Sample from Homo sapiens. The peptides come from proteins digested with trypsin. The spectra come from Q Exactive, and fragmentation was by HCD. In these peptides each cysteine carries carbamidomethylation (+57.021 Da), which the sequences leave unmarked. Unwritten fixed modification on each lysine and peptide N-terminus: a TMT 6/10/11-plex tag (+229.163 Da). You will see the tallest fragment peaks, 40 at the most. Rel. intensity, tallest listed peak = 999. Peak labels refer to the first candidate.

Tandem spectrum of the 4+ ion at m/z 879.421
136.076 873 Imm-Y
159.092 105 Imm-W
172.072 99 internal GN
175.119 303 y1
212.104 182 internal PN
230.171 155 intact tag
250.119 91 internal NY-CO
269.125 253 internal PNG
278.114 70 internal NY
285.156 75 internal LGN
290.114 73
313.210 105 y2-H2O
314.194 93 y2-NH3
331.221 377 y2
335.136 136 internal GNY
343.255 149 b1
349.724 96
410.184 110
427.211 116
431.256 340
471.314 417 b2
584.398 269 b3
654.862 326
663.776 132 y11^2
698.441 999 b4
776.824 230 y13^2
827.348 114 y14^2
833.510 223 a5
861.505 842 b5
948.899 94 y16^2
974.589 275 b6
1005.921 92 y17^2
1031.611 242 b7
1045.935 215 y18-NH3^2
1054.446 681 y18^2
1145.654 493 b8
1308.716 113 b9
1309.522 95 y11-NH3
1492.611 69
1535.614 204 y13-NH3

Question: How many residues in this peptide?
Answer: Number of residues: 28.

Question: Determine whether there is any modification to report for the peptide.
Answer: No, none.

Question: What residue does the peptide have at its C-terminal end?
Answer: Arginine, R.

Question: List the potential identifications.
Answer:
1) LQLNYLGNYVPNGWTPEGGCGFCNQDRR (0.99)

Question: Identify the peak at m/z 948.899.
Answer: What appears at m/z 948.899 is y16^2, namely the last 16 residues (GWTPEGGCGFCNQDRR), charge 2+.